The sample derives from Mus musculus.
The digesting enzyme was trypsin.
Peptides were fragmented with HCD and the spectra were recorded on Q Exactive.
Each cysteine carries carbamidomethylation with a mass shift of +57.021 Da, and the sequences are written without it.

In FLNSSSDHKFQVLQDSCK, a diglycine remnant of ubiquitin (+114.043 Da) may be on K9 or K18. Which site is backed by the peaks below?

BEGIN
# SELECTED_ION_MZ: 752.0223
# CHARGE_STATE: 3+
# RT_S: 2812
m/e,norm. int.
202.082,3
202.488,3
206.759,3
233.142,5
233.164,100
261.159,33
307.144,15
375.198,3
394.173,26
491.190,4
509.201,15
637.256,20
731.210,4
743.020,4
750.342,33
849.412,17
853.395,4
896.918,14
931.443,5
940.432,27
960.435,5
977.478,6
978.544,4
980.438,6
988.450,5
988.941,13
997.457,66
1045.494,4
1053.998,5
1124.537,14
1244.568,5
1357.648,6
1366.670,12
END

Placement on K9 fits y3 at 394.173, y5 at 637.256 and y6 at 750.342; placement on K18 does not. K9 bears the modification, and the peptide is FLNSSSDHK(+114.04)FQVLQDSCK.

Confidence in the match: almost certain, 99%
Fragment assignments:
- 307.144: y2
- 394.173: y3
- 509.201: y4
- 637.256: y5
- 750.342: y6
- 849.412: y7
- 977.478: y8
- 1124.537: y9
- 1366.670: y10
- 853.395: y13++
- 896.918: y14++
- 940.432: y15++
- 997.457: y16++
- 1053.998: y17++
- 261.159: b2
- 375.198: b3
- 491.190: y4-H2O
- 960.435: y8-NH3
- 931.443: y15-H2O++
- 988.450: y16-H2O++
- 988.941: y16-NH3++
- 233.164: a2
- 202.082: int(NS)